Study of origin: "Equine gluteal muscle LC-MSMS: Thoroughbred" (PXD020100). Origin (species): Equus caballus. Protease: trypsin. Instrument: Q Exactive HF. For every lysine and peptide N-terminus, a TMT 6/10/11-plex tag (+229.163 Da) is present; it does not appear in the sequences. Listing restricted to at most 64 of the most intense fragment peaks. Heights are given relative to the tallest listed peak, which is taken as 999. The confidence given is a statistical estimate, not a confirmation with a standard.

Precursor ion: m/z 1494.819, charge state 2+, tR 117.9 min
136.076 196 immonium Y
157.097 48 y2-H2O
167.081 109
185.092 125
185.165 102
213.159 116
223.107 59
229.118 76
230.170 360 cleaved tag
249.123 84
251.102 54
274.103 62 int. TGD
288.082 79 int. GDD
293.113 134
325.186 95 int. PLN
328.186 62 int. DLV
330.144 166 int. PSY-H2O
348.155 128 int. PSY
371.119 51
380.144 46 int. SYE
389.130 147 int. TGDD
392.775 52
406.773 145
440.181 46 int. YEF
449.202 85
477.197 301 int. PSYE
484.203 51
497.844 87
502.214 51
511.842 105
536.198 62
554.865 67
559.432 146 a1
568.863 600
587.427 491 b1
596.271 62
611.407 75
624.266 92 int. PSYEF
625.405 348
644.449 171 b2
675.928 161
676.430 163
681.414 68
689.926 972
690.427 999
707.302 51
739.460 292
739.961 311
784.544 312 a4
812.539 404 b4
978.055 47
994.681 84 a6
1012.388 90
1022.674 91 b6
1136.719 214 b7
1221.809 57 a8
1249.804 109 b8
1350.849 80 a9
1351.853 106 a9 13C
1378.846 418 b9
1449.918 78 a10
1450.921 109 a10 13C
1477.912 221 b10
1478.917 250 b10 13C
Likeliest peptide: KGPAPLNLEVPSYEFTGDDLVIVG - probable, 90%
Modified residues: only the fixed ones | Calculated mass: 2987.6261 Da | Order not fixed by the main ion series: P3-A4, P5-L6, P11-G24